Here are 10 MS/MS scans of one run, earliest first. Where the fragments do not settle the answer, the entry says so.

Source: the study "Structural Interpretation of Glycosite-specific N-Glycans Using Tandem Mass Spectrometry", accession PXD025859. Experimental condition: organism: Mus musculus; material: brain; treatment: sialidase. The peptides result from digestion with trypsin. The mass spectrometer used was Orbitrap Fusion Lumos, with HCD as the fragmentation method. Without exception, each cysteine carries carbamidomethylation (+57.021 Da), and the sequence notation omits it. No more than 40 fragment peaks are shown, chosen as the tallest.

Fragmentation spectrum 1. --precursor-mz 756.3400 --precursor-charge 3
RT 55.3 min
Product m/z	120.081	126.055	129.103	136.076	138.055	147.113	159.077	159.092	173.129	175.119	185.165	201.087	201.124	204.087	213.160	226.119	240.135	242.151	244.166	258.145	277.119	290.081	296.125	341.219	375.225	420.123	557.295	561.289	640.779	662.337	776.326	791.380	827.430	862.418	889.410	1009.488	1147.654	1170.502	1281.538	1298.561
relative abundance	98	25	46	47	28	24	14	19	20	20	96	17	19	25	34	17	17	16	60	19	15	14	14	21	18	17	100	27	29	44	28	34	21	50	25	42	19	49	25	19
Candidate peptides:
1) SAQKDDMIFEDCGNVPSEPK (confidence 0.90)
Theoretical neutral mass: 2265.9882 Da
Cleavages seen: 8 of 19
Peak assignments:
* 147.113 = y1
* 244.166 = y2
* 557.295 = y5
* 827.430 = y8
* 159.077 = b2
* 776.326 = b7
* 889.410 = b8
* 640.779 = b11++
* 129.103 = y1-H2O
* 120.081 = Imm-F

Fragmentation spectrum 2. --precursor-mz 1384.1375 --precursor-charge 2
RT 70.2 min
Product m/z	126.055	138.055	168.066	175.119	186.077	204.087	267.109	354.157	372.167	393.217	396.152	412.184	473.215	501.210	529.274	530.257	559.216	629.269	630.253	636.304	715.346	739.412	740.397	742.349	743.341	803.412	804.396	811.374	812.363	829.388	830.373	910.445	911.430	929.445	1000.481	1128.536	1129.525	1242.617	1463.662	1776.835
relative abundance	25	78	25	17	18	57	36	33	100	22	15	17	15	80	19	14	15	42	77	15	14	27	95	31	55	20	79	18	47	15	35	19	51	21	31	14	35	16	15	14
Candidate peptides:
1) AYHEQ[+0.9840]LSVAEITNACFEPANQM[+15.9949]VK (confidence 0.60)
2) AYHEQLSVAEITNACFEPANQ[+0.9840]M[+15.9949]VK (confidence 0.20)
Localization is not certain.
Peak assignments, taking the likeliest candidate:
* 393.217 = y3
* 803.412 = y7
* 372.167 = b3
* 501.210 = b4
* 630.253 = b5
* 743.341 = b6
* 830.373 = b7
* 929.445 = b8
* 1000.481 = b9
* 1129.525 = b10
* 1242.617 = b11
* 739.412 = y7-CH4SO
* 811.374 = y14-NH3++
* 354.157 = b3-H2O
* 812.363 = b7-H2O
* 911.430 = b8-H2O
* 473.215 = a4
* 715.346 = a6
* 267.109 = int. HE
* 396.152 = int. HEQ[+0.9840]
* 412.184 = int. EPAN
* 559.216 = int. YHEQ[+0.9840]

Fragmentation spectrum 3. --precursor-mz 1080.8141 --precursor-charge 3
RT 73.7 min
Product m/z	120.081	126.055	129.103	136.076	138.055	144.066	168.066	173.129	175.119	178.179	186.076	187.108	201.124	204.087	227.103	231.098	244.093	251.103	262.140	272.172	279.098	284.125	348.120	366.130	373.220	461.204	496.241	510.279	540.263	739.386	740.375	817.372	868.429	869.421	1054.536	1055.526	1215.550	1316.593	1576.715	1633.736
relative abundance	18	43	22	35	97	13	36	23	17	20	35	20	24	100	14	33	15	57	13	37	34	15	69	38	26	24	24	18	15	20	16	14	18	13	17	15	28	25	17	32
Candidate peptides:
1) MTVAHMWFDNQIHEADTTEN[+0.9840]QSGVSFDK selected as M+1 (confidence 0.25)
2) MTVAHMWFDN[+0.9840]QIHEADTTENQSGVSFDK selected as M+1 (confidence 0.20)
Peak assignments, taking the likeliest candidate:
* 262.140 = y2
* 496.241 = y4
* 540.263 = b5
* 129.103 = y1-H2O
* 120.081 = Imm-F

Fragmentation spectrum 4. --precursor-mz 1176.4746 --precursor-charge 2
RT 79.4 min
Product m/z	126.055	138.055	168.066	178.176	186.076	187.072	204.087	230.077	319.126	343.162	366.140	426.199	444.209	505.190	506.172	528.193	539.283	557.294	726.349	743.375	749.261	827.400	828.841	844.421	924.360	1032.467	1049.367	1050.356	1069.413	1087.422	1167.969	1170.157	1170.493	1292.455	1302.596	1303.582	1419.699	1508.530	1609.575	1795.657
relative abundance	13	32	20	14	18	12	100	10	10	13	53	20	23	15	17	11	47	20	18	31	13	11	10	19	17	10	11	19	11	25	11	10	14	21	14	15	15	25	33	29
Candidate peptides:
1) DNLTLWTSENQ[+0.9840]GDEGDAGEGEN (confidence 0.35)
2) DNLTLWTSENQGDEGDAGEGEN[+0.9840] (confidence 0.30)
3) DNLTLWTSEN[+0.9840]QGDEGDAGEGEN (confidence 0.10)
Localization is not certain.
Peak assignments, taking the likeliest candidate:
* 319.126 = y3
* 505.190 = y5
* 1049.367 = y11
* 1292.455 = y13
* 1508.530 = y15
* 1609.575 = y16
* 1795.657 = y17
* 230.077 = b2
* 343.162 = b3
* 444.209 = b4
* 557.294 = b5
* 743.375 = b6
* 844.421 = b7
* 1303.582 = b11
* 426.199 = b4-H2O
* 539.283 = b5-H2O
* 726.349 = b6-NH3
* 827.400 = b7-NH3
* 1167.969 = prec-NH3++
* 187.072 = int. Q[+0.9840]G

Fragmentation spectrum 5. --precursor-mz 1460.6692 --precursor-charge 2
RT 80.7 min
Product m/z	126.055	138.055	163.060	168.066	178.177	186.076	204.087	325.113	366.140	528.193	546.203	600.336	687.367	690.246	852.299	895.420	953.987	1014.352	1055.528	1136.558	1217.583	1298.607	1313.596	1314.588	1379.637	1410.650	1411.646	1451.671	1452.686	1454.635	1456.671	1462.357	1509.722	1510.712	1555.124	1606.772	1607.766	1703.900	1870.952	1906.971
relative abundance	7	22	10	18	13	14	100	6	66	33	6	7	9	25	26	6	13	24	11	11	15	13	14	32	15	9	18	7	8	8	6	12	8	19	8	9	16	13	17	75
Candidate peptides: none found

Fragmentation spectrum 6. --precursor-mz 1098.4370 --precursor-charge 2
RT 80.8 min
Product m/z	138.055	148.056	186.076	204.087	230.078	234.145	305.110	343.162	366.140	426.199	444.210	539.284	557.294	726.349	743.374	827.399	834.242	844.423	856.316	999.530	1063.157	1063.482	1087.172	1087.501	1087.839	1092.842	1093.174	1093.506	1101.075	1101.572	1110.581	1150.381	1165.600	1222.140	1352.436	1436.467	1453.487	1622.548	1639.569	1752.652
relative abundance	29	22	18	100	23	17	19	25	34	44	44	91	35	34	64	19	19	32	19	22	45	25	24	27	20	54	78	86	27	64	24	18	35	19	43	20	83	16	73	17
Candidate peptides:
1) DNLTLWTSDQQ[+0.9840]DDDGGEGNN[+0.9840] (confidence 0.30)
2) DNLTLWTSDQQ[+0.9840]DDDGGEGN[+0.9840]N (confidence 0.20)
3) DNLTLWTSDQ[+0.9840]QDDDGGEGNN[+0.9840] (confidence 0.20)
4) DNLTLWTSDQ[+0.9840]QDDDGGEGN[+0.9840]N (confidence 0.15)
Localization is not certain.
Peak assignments, taking the likeliest candidate:
* 305.110 = y3
* 1150.381 = y11
* 1352.436 = y13
* 1453.487 = y14
* 1639.569 = y15
* 1752.652 = y16
* 230.078 = b2
* 343.162 = b3
* 444.210 = b4
* 557.294 = b5
* 743.374 = b6
* 844.423 = b7
* 1436.467 = y14-NH3
* 1622.548 = y15-NH3
* 426.199 = b4-H2O
* 539.284 = b5-H2O
* 726.349 = b6-NH3
* 827.399 = b7-NH3

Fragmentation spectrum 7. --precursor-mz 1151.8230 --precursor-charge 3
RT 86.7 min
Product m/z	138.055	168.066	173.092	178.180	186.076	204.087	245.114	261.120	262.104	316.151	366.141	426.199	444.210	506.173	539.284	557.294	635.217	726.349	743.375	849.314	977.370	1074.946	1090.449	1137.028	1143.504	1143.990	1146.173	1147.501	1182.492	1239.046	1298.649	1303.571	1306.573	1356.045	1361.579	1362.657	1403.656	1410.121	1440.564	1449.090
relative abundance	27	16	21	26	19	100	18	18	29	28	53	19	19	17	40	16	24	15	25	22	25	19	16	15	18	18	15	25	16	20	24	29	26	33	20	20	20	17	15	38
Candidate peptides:
1) DNLTLWTSDMQ[+0.9840]GDGEEQNKEALQDVEDENQ[+0.9840] (confidence 0.20)
2) DNLTLWTSDMQ[+0.9840]GDGEEQNKEALQDVEDEN[+0.9840]Q (confidence 0.20)
3) DNLTLWTSDMQGDGEEQ[+0.9840]NKEALQDVEDENQ[+0.9840] (confidence 0.15)
4) DNLTLWTSDMQGDGEEQ[+0.9840]NKEALQDVEDEN[+0.9840]Q (confidence 0.10)
Localization is not certain.
Peak assignments, taking the likeliest candidate:
* 262.104 = y2
* 506.173 = y4
* 635.217 = y5
* 849.314 = y7
* 977.370 = y8
* 1090.449 = y9
* 1356.045 = y24++
* 1449.090 = y25++
* 444.210 = b4
* 557.294 = b5
* 743.375 = b6
* 1306.573 = b11
* 1239.046 = b22++
* 1410.121 = b25++
* 1440.564 = y25-NH3++
* 426.199 = b4-H2O
* 539.284 = b5-H2O
* 726.349 = b6-NH3

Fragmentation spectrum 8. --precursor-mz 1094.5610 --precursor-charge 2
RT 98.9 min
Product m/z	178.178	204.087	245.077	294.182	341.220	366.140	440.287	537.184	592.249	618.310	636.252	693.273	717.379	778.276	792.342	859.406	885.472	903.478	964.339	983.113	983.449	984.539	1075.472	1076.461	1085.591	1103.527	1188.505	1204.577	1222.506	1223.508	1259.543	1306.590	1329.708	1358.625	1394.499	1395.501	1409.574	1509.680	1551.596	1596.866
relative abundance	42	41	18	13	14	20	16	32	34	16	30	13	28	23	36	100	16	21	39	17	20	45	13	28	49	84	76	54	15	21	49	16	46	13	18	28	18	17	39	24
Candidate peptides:
1) NILVATGSEVTPFPGITIDED (confidence 0.90)
Theoretical neutral mass: 2187.0947 Da
Cleavages seen: 7 of 20
Peak assignments:
* 592.249 = y5
* 859.406 = y8
* 1103.527 = y10
* 1204.577 = y11
* 341.220 = b3
* 440.287 = b4
* 885.472 = b9
* 984.539 = b10
* 1085.591 = b11
* 1329.708 = b13
* 1596.866 = b16
* 245.077 = y2-H2O

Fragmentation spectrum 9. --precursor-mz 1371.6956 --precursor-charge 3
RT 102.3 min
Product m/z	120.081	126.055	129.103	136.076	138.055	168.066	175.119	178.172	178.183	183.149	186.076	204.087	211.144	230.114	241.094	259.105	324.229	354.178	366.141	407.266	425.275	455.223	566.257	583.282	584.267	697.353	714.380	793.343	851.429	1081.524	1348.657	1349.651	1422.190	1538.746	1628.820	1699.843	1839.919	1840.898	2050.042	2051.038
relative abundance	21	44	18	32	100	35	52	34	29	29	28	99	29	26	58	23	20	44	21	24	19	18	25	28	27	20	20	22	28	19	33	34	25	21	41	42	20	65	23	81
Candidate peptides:
1) NGSITQIPILTMPNDDITHPIPDLTGYITEGQ[+0.9840]IYVDR selected as M+1 (confidence 0.90)
Theoretical neutral mass: 4111.0460 Da
Cleavages seen: 9 of 36
Peak assignments:
* 175.119 = y1
* 851.429 = y7
* 1081.524 = y9
* 1628.820 = y14
* 1840.898 = y16
* 2051.038 = y18
* 1422.190 = y25++
* 1699.843 = y30++
* 259.105 = b3
* 714.380 = b7
* 241.094 = b3-H2O
* 354.178 = b4-H2O
* 455.223 = b5-H2O
* 583.282 = b6-H2O
* 584.267 = b6-NH3
* 697.353 = b7-NH3
* 183.149 = int. IP-CO
* 211.144 = int. IP
* 230.114 = int. TQ
* 324.229 = int. IPI
* 425.275 = int. PILT
* 136.076 = Imm-Y

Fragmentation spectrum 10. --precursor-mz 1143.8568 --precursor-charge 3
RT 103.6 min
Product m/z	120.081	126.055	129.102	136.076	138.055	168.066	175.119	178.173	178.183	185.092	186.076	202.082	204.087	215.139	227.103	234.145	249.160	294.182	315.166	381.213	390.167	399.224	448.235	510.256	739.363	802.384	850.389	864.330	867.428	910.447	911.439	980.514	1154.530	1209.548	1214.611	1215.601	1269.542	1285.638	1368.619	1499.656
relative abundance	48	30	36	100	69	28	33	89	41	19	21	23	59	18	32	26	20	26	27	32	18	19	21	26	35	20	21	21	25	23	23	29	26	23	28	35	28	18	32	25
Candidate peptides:
1) SPLTICFPEYPGSN[+0.9840]TYEDAAAYIQTQFESK selected as M+1 (confidence 0.90)
Theoretical neutral mass: 3427.5442 Da
Cleavages seen: 9 of 29
Peak assignments:
* 234.145 = y2
* 510.256 = y4
* 739.363 = y6
* 867.428 = y7
* 980.514 = y8
* 1214.611 = y10
* 1285.638 = y11
* 185.092 = b2
* 399.224 = b4
* 129.102 = y1-H2O
* 850.389 = y7-NH3
* 381.213 = b4-H2O
* 390.167 = int. PEY
* 120.081 = Imm-F
* 136.076 = Imm-Y